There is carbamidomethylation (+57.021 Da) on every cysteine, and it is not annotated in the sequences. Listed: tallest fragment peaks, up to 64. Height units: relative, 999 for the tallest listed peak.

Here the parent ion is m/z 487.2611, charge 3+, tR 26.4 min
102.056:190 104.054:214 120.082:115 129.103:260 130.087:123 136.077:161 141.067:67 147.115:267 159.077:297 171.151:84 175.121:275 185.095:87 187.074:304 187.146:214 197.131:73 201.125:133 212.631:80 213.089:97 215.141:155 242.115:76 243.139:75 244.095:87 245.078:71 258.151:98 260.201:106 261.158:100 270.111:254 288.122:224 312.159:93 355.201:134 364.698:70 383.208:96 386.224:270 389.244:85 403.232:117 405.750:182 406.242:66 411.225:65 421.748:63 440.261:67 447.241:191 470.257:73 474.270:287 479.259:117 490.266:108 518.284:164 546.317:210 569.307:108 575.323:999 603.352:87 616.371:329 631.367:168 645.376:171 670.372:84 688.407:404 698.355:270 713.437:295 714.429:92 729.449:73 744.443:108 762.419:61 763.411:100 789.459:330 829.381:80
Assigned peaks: 102.056 immonium E; 104.054 immonium M; 120.082 b2-NH3++; 129.103 y1-H2O; 130.087 y1-NH3; 147.115 y1; 258.151 y2-H2O; 389.244 y3; 440.261 b4; 518.284 y4; 569.307 b5; 631.367 y5; 698.355 b6; 762.419 y6; 829.381 b7
Interpretation: VRPSEEMLELEK
Certainty: 0.99
Modified residues: none | Chemical formula: C62H106N16O22S | Calculated monoisotopic mass: 1458.7388 Da | Precursor error: +15.5 ppm | Intensity explained: 22% | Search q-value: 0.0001 | Species: Homo sapiens | Neutral mass: 1458.761 Da

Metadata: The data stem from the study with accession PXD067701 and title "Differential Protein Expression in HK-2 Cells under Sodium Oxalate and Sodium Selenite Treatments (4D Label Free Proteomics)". Species: Homo sapiens. Sample details: strain: HK-2; material: cells; treatment: sodium oxalate. The protease here was trypsin. Mass spectrometer Q Exactive, fragmentation HCD.